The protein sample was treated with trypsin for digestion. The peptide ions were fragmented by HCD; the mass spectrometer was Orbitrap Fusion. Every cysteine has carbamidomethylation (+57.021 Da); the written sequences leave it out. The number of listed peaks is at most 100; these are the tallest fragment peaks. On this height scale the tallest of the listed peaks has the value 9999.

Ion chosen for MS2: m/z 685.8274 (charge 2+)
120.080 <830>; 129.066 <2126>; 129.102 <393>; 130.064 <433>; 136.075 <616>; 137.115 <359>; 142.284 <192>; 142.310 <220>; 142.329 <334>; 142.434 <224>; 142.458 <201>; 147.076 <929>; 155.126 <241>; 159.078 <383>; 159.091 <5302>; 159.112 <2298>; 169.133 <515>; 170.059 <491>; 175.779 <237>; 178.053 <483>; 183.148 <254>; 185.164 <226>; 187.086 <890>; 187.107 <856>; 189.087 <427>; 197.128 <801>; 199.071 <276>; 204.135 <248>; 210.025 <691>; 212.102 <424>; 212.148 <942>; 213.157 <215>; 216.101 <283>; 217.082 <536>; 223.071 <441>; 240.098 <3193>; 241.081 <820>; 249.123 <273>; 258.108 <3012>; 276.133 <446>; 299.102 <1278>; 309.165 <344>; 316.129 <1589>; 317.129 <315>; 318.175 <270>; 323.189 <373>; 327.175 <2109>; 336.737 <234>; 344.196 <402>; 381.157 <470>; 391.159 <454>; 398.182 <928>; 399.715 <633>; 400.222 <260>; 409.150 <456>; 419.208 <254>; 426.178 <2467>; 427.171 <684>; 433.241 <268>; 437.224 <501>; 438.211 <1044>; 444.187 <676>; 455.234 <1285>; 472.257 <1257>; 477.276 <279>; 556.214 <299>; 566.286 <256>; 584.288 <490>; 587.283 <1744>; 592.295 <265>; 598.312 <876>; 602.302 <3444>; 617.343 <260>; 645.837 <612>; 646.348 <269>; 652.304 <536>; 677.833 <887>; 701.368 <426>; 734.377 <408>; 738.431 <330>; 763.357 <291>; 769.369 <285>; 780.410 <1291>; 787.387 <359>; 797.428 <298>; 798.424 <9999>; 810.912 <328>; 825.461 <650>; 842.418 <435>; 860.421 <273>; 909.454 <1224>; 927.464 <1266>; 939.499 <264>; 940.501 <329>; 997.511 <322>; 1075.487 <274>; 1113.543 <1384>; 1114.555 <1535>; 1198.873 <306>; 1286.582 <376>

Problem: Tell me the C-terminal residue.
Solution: Residue: lysine (K).

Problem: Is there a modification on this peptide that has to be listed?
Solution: Yes, the peptide has a heavy SILAC label on K11.

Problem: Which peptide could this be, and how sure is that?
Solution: EQWEPVFQDGK[Label:13C(6)15N(2)]
Match confidence: 99%

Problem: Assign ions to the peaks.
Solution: {"798.424": "y7", "159.091": "imm W", "602.302": "y5", "240.098": "b2-H2O", "258.108": "b2", "426.178": "b3-H2O", "327.175": "y3", "587.283": "int. PVFQD", "316.129": "int. WE", "1114.555": "y9 M+1", "1113.543": "y9", "780.410": "y7-H2O", "455.234": "y4", "927.464": "y8", "472.257": "int. PVFQ", "909.454": "y8-H2O", "438.211": "y4-NH3", "212.148": "y2", "120.080": "imm F", "241.081": "b2-NH3", "197.128": "int. PV", "444.187": "b3", "399.715": "y7^2", "169.133": "int. PV-CO", "437.224": "y4-H2O", "584.288": "y5-H2O", "391.159": "int. FQD", "276.133": "int. FQ", "701.368": "y6", "344.196": "int. PVF", "137.115": "y1-H2O", "309.165": "y3-H2O", "155.126": "y1"}

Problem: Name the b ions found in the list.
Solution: b2 and b3.

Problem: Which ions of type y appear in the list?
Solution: y1, y2, y3, y4, y5, y6, y7, y8 and y9.